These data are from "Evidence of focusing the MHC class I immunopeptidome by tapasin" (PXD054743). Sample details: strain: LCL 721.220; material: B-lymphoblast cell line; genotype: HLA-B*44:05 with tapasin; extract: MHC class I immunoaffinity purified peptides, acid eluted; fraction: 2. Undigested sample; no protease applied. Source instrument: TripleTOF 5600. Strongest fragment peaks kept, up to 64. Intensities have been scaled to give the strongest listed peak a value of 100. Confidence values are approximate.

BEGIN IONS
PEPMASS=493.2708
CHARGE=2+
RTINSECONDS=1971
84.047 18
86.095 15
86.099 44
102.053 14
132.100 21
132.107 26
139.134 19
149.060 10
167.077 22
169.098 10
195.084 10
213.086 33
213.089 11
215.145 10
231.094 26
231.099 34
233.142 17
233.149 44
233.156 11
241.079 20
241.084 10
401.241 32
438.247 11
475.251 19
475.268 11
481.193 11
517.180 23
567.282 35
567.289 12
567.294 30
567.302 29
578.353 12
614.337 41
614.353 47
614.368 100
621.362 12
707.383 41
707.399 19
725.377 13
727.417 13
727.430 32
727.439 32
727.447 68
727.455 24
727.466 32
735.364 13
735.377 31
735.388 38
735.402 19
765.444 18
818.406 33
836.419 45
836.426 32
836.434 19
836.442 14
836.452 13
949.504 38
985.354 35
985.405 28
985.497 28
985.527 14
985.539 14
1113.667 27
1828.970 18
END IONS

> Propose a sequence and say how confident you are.
EELGRPATL
P(correct): 99%

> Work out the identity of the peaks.
y(1) (132.100), y(2) (233.149), y(4) (401.241), y(6) (614.368), y(7) (727.447), b(2)-H2O (241.084), b(5)-H2O (567.289), b(7)-H2O (735.377), b(8)-H2O (836.426), a(1) (102.053), a(2) (231.099), prec (985.527), imm L/I (86.095)